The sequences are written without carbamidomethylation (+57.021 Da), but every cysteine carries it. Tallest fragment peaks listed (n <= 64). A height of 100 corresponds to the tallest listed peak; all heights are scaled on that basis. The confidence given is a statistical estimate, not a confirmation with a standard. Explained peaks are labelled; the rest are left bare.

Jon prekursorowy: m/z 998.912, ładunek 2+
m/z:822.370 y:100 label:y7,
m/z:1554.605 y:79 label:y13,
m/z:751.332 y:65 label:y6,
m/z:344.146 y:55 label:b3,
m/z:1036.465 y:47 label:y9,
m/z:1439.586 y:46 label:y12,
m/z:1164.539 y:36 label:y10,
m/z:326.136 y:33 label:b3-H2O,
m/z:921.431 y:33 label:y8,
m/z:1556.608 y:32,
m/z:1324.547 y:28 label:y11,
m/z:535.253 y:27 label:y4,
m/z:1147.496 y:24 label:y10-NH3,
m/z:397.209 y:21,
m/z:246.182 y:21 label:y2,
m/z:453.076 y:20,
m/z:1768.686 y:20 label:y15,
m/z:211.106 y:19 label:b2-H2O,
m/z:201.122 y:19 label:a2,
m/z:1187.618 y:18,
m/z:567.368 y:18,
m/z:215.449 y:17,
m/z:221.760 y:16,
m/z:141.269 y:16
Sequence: EVDVDDCQDVASECEVK
Probability correct: 0.99
Alternatives: none
Bond coverage: 12 of 16 | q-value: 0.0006 | Source protein: Thioredoxin (TXN, P10599) | Position in protein: 56-72 | Taxon: Homo sapiens | Peptide ends: one end was not made by the enzyme | Residues whose order the peaks leave open: E1-V2, S12-E13, C14-E15, V16-K17

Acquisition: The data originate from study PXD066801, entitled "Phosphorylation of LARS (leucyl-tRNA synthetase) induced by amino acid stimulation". This sample is of Homo sapiens origin. Proteolysis: trypsin. Mass spectrometer used: Orbitrap Eclipse.